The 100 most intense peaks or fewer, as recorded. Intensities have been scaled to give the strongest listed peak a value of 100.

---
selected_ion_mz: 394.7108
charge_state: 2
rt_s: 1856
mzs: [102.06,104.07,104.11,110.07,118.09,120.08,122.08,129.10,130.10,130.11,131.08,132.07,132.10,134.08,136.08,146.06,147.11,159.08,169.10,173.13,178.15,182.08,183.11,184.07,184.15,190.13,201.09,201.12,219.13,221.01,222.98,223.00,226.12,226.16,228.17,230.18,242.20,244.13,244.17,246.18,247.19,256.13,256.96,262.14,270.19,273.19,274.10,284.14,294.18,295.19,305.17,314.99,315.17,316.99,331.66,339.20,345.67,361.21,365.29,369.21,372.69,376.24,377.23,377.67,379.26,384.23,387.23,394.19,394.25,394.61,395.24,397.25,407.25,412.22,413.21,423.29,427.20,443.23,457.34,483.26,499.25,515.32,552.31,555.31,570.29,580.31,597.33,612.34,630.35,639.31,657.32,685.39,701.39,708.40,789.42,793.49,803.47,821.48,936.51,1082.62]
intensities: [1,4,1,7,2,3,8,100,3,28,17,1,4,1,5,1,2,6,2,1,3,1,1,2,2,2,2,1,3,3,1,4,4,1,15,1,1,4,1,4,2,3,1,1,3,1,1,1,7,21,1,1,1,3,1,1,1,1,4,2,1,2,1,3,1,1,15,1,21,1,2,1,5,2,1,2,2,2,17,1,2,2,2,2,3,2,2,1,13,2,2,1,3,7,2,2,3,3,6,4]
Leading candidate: SADKPASL
Assignment confidence: high
PTMs: none; Molecular formula: C33H57N9O13; Explained intensity: 16%; Bond coverage: 7 of 7; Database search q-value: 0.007; From protein: Death-inducer obliterator 1 (DIDO1, Q9BTC0); Precursor neutral mass: 787.407 Da
Fragment ions: a2 = 131.08 | y1 = 132.10 | b2 = 159.08 | y2-H2O = 201.12 | y2 = 219.13 | b3 = 274.10 | y4-H2O = 369.21 | y4 = 387.23 | b5 = 499.25 | y5 = 515.32 | b6 = 570.29 | y6-H2O = 612.34 | y6 = 630.35 | b7-H2O = 639.31 | b7 = 657.32 | y7 = 701.39

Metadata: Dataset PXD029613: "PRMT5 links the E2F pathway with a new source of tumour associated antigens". Material from Homo sapiens was analysed. HLA class I complexes immunoprecipitated with W6/32 antibody, eluted with acetic acid, peptides separated on ProSwift RP-1S into two pooled fractions (even/odd), label-free, Orbitrap Fusion Lumos. Conditions of this sample: strain: HCT116; material: colon cancer cells. Protease treatment was omitted before the peptides were measured. Source instrument: Orbitrap Fusion Lumos.